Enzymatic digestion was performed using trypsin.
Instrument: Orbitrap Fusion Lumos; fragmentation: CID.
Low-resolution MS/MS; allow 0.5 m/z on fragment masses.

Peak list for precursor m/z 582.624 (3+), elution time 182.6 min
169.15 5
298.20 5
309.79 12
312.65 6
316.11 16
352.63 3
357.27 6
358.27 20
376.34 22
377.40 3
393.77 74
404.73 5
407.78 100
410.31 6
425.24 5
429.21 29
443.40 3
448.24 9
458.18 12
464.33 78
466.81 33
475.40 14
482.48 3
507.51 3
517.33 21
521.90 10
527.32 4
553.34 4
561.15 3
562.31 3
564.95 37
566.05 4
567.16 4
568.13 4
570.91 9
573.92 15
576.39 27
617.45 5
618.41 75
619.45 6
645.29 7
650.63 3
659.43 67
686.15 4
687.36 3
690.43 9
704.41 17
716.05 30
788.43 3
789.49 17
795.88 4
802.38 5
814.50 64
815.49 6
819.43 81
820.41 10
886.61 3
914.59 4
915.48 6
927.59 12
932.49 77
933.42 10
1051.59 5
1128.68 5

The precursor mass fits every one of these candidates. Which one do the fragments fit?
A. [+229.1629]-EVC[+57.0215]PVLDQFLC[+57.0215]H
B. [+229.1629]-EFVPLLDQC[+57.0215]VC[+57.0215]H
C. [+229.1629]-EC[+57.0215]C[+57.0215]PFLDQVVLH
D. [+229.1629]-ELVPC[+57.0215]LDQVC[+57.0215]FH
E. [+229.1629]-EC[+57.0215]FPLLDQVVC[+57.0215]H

[+229.1629]-EVC[+57.0215]PVLDQFLC[+57.0215]H (A). Matched fragment ions of the b and y series: 16 for A, 4 for B, 2 for C, 3 for D and 1 for E.

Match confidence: 0.99
Annotation: b(5)^2+ (407.78); y(6) (819.43); b(6)^2+ (464.33); y(7) (932.49); b(3) (618.41); b(9)^2+ (659.43); b(5) (814.50); y(9)^2+ (564.95); y(7)^2+ (466.81); b(10)^2+ (716.05); y(3) (429.21); y(4) (576.39); b(4)^2+ (358.27); y(5) (704.41); y(2) (316.11); b(3)^2+ (309.79); b(6) (927.59); b(7)^2+ (521.90); y(6) isotope (820.41); y(7) isotope (933.42); b(3) isotope (619.45); y(6)^2+ (410.31); b(5) isotope (815.49); y(7)-17 (915.48); y(9) (1128.68); y(6)-17 (802.38); y(2)-18 (298.20); b(11)^2+ (795.88)